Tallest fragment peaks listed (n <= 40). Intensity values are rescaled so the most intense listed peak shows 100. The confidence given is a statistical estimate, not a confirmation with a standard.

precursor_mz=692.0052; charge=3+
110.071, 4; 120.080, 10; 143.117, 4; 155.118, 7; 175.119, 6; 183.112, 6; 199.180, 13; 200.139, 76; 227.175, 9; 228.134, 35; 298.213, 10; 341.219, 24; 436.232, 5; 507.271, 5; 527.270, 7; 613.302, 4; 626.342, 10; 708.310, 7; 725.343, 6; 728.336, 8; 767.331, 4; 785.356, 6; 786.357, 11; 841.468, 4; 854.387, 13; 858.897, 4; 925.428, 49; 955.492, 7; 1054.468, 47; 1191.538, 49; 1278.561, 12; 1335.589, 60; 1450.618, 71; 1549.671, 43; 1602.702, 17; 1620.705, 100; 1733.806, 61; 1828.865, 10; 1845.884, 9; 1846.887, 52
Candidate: NILIAVDGSHEAEW(diox)AFNR, 90%
Mods: dioxidation on W14 | Calculated monoisotopic mass: 2072.9916 Da | Precursor mass error: +1.1 ppm | Bonds covered: 15 of 17 | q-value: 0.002 | Neutral mass: 2072.994 Da
Fragment matches:
m/z 110.07: imm H
m/z 120.08: imm F
m/z 175.12: y1
m/z 199.18: int IL-CO
m/z 200.14: a2
m/z 227.18: int IL
m/z 228.13: b2
m/z 298.21: int LIA
m/z 341.22: b3
m/z 436.23: y3
m/z 507.27: y4
m/z 708.31: y5-NH3
m/z 725.34: y5
m/z 854.39: y6
m/z 858.90: y15-NH3^2
m/z 925.43: y7
m/z 1054.47: y8
m/z 1191.54: y9
m/z 1278.56: y10
m/z 1335.59: y11
m/z 1450.62: y12
m/z 1549.67: y13
m/z 1602.70: y14-H2O
m/z 1620.71: y14
m/z 1733.81: y15
m/z 1828.87: y16-H2O
m/z 1846.89: y16

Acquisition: Species of origin: Staphylococcus aureus. The peptides come from proteins digested with trypsin. MS used: Orbitrap Fusion Lumos.